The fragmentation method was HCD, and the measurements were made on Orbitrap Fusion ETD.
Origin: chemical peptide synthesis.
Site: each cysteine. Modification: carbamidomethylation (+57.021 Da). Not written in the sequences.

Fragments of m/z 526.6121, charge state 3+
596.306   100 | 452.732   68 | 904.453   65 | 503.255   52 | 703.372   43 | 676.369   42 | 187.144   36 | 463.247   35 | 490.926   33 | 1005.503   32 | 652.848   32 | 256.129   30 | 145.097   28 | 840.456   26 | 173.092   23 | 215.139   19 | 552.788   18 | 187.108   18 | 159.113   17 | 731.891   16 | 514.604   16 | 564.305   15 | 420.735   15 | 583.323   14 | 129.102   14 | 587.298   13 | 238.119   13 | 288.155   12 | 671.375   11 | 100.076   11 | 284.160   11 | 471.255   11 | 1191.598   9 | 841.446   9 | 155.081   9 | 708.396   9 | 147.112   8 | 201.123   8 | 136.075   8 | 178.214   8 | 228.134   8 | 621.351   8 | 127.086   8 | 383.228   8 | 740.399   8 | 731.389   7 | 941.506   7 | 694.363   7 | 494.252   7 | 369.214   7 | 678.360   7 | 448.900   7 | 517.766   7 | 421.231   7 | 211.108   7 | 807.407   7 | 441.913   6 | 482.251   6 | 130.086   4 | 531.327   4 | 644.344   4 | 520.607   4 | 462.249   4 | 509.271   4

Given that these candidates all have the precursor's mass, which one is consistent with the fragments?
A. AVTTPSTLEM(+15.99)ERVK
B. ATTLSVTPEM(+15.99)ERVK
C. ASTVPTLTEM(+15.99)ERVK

B. Matches among the b and y ions: 4 for A, 14 for B and 4 for C.

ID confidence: very strong
Peak annotations: 147.112: y1+, 531.327: y4+, 678.360: y5+, 807.407: y6+, 904.453: y7+, 452.732: y7++, 1005.503: y8+, 503.255: y8++, 552.788: y9++, 1191.598: y10+, 596.306: y10++, 652.848: y11++, 703.372: y12++, 173.092: b2+, 129.102: y1-H2O+, 130.086: y1-NH3+, 840.456: y7-CH4SO+, 420.735: y7-CH4SO++, 941.506: y8-CH4SO+, 471.255: y8-CH4SO++, 494.252: y8-H2O++, 564.305: y10-CH4SO++, 587.298: y10-H2O++, 671.375: y12-CH4SO++, 694.363: y12-H2O++, 155.081: b2-H2O+, 256.129: b3-H2O+, 369.214: b4-H2O+, 145.097: a2+, 520.607: precursor-H2O+++, 159.113: int. SV-CO, 187.108: int. SV, 187.144: int. TL-CO, 201.123: int. LS, 215.139: int. TL, 288.155: int. SVT, 421.231: y7-CH4SO++ M+1, 841.446: y7-CH4SO+ M+1